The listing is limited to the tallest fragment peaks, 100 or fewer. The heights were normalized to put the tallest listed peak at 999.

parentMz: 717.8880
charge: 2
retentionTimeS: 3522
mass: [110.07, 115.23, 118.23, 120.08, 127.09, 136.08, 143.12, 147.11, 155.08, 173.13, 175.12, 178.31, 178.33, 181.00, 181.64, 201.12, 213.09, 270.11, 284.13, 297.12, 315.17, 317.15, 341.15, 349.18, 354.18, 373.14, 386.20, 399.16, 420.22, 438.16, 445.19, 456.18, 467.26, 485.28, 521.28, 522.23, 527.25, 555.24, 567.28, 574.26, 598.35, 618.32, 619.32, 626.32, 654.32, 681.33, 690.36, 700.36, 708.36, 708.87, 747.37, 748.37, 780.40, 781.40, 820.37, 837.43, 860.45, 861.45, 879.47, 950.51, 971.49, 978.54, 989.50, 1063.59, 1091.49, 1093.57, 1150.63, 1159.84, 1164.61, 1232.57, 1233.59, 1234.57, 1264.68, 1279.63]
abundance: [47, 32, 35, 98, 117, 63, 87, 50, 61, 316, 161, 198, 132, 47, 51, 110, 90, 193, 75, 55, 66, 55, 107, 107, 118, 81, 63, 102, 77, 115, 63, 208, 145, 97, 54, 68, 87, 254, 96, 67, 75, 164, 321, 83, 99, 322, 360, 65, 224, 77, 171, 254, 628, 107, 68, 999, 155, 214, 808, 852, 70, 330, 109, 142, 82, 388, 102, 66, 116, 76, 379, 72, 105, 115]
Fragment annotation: 175.12 y1 +R, 619.32 y6, 690.36 y7 +A, 837.43 y8 +F, 950.51 y9 +L, 1063.59 y10 +L, 1150.63 y11 +S, 1264.68 y12 +N, 485.28 b5, 598.35 b6 +L, 354.18 b4-H2O, 467.26 b5-H2O, 143.12 a2, 315.17 int NSL, 120.08 immonium F
Call: AVNSLLFASNTAAR (confidence 0.99)
Modifications: none; Chemical formula: C62H103N19O20; Monoisotopic mass: 1433.7627 Da; Precursor mass error: -0.9 ppm; Intensity explained: 30%; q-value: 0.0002; Measured neutral mass: 1433.761 Da; Cleavage: one end was not made by the enzyme

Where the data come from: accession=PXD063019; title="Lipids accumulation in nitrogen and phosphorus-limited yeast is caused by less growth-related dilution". Species listed for the study: Yarrowia lipolytica and Rhodotorula toruloides. The sample: strain: IFO0880; material: cells; method: label-free data-dependent acquisition, Orbitrap Fusion Lumos. Protease for the digest: trypsin. Acquired with HCD fragmentation.